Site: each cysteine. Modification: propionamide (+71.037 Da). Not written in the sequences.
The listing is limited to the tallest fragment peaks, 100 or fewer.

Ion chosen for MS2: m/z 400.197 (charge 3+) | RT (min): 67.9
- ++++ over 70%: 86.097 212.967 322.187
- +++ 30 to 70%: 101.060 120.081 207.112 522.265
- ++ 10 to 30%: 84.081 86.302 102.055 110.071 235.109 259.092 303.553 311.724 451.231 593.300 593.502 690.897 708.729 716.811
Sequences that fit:
* SFEEIAAEFR, probability 0.99
Mods: none | Molecular formula: C54H79N13O18 | Intensity explained: 59% | Cleavages seen: 5 of 9 | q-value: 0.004 | Observed mass: 1197.569 Da | Order not fixed by the main ion series: S1-F2, E3-I5, F9-R10
Ion assignments: imm L/I = 86.097 | imm E = 102.055 | imm F = 120.081 | a2 = 207.112 | b2 = 235.109 | internal EE = 259.092 | y2 = 322.187 | y3 = 451.231 | y4 = 522.265 | y5 = 593.300

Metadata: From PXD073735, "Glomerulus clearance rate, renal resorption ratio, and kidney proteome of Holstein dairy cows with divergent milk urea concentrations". The biological material was derived from Bos taurus. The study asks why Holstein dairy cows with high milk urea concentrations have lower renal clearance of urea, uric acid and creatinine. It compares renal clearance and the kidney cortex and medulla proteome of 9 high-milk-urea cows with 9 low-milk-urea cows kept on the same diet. The sample: strain: German Holstein; material: kidney cortex and medulla; medium: total mixed ration, 15% crude protein. For digestion, trypsin was used. Measured on Q Exactive HF.